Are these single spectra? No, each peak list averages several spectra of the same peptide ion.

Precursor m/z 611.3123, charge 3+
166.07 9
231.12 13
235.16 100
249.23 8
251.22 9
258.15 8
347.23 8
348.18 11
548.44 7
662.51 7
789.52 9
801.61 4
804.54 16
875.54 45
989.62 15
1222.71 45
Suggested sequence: FDFTVPHLAEAVASAEK (prob. 90%)
PTMs: none; Molecular formula: C84H126N20O26; Explained intensity: 71%; Bond coverage: 4 of 16; Residues whose order the peaks leave open: F1-V5, P6-L8, E10-S14, A15-K17
Assignments: y3 = 347.23, y8 = 804.54, y9 = 875.54, y12 = 1222.71, y2-H2O = 258.15, a2 = 235.16

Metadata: Material from Zea mays was analysed. Acquired with HCD fragmentation. The fragment scans are low resolution (about ±0.5 m/z).